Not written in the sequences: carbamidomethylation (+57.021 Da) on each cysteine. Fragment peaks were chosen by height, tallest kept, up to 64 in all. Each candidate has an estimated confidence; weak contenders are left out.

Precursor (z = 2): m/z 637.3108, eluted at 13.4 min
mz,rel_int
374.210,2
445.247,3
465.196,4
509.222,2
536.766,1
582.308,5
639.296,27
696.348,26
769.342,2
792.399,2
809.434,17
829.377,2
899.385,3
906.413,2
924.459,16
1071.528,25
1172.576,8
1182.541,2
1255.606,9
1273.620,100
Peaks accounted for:
y3: 374.210
y4: 445.247
y5: 582.308
y7: 696.348
y8: 809.434
y9: 924.459
y10: 1071.528
y11: 1172.576
b4: 465.196
b8: 829.377
parent: 1273.620
Possible identities:
- TTFDLGGHAQAR (99%)
Chemical formula: C54H84N18O18; Calculated monoisotopic mass: 1272.6211 Da; Backbone bonds with an ion: 8 of 11; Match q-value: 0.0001; From protein: Small COPII coat GTPase SAR1 (PDIGIT_LOCUS2613, A0A9W4U484); Residues: 140-151; Species: Periconia digitata; Precursor neutral mass: 1272.607 Da; Peptide ends: one end was not made by the enzyme

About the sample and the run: The sample under study is from Periconia digitata. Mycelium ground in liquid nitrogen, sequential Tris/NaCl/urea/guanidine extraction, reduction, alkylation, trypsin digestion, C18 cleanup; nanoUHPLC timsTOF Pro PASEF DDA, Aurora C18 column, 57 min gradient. Recorded for this sample: strain: Y3 (CNCM I-4278); material: mycelium. The proteins were cleaved with trypsin. Instrument for these spectra: timsTOF Pro.